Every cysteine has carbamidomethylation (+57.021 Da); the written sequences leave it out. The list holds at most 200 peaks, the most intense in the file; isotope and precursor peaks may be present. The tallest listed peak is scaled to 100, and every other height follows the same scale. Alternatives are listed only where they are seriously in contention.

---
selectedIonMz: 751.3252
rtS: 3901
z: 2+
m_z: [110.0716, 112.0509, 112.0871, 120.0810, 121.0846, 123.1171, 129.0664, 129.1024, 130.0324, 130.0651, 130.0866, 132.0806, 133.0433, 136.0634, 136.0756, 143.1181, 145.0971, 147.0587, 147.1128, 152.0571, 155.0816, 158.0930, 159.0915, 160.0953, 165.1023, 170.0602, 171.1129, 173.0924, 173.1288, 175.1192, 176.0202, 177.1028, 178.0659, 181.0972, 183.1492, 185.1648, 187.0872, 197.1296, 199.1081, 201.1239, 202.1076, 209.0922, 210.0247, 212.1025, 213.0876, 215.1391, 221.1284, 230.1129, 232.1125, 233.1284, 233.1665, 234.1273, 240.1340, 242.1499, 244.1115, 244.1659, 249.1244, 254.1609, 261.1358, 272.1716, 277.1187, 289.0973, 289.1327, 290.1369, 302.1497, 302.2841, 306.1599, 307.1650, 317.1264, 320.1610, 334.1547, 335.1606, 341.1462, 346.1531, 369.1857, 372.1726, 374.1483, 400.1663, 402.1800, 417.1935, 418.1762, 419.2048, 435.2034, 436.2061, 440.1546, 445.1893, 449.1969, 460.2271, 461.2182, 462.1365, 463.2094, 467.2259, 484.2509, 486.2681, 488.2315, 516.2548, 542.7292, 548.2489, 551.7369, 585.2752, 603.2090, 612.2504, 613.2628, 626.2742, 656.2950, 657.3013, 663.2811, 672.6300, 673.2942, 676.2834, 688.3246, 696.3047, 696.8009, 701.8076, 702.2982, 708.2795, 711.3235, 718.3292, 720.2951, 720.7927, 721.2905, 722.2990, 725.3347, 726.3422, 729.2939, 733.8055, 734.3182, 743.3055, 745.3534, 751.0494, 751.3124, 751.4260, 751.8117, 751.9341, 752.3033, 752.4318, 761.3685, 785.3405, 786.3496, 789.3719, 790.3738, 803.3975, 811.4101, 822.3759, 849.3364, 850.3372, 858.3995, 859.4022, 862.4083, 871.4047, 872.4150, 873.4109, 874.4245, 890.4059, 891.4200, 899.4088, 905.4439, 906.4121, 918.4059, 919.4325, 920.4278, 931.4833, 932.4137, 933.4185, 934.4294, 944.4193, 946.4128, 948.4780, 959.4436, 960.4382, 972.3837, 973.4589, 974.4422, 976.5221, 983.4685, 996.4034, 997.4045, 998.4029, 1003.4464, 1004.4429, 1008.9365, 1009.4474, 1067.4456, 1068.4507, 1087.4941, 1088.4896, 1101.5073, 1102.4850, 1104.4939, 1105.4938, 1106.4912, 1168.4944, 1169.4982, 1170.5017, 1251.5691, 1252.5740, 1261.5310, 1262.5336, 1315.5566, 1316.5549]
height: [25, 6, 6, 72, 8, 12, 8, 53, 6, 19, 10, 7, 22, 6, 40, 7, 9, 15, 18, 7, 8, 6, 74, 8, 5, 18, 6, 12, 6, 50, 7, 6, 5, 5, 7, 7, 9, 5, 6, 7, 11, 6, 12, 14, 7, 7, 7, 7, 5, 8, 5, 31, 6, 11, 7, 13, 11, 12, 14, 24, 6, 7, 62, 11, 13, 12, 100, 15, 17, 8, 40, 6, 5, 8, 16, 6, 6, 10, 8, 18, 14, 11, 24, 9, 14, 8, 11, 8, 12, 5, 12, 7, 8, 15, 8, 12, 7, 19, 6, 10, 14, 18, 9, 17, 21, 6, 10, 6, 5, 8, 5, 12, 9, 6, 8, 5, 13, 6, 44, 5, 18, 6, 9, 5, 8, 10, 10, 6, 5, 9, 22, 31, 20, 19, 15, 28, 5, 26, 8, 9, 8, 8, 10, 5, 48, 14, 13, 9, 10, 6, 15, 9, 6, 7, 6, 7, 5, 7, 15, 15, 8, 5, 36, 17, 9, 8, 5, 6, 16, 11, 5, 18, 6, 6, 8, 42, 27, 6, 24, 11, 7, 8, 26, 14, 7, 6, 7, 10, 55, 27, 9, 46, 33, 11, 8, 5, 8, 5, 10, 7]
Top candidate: WFTAFEGDEM(+15.99)PR
Match confidence: very high, 99%
Competing matches: nothing close
Mods: oxidation on M10; Chemical formula: C68H92N16O21S; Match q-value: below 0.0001; Precursor neutral mass: 1500.636 Da
Peak identities: 306.1599 (a2) | 159.0915 (Imm-W) | 120.0810 (Imm-F) | 1104.4939 (y10-CH4SO) | 175.1192 (y1) | 849.3364 (y7) | 1168.4944 (y10) | 720.2951 (y6) | 996.4034 (y8) | 334.1547 (b2) | 932.4137 (y8-CH4SO) | 1169.4982 (y10 isotope) | 997.4045 (y8 isotope) | 1105.4938 (y10-CH4SO isotope) | 1067.4456 (y9) | 785.3405 (y7-CH4SO) | 435.2034 (b3) | 1003.4464 (y9-CH4SO) | 272.1716 (y2) | 656.2950 (y6-CH4SO) | 548.2489 (y4) | 417.1935 (b3-H2O) | 933.4185 (y8-CH4SO isotope) | 307.1650 (a2 isotope) | 1068.4507 (y9 isotope) | 850.3372 (y7 isotope) | 302.1497 (FTA-H2O internal) | 254.1609 (y2-H2O) | 1004.4429 (y9-CH4SO isotope) | 419.2048 (y3) | 1170.5017 (y10 2nd isotope) | 1315.5566 (y11) | 663.2811 (y5) | 934.4294 (y8-CH4SO 2nd isotope) | 436.2061 (b3 isotope) | 1106.4912 (y10-CH4SO 2nd isotope) | 320.1610 (FTA internal) | 484.2509 (y4-CH4SO) | 1251.5691 (y11-CH4SO) | 786.3496 (y7-CH4SO isotope) | 702.2982 (y6-H2O) | 488.2315 (b4-H2O) | 402.1800 (y3-NH3) | 121.0846 (Imm-F isotope) | 160.0953 (Imm-W isotope) | 1316.5549 (y11 isotope) | 467.2259 (FTAF internal) | 998.4029 (y8 2nd isotope) | 657.3013 (y6-CH4SO isotope) | 158.0930 (y1-NH3) | 112.0871 (Imm-R-NH3) | 335.1606 (b2 isotope) | 1252.5740 (y11-CH4SO isotope)

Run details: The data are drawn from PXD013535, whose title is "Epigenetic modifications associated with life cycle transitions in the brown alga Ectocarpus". Organism of origin: Ectocarpus siliculosus. Sample details: strain: Ec32; material: histones from isolated nuclei; extract: acid-extracted histones, SDS-PAGE gel band, protease digest. For digestion, trypsin was used. The mass spectrometer used was Q Exactive HF-X, with HCD as the fragmentation method.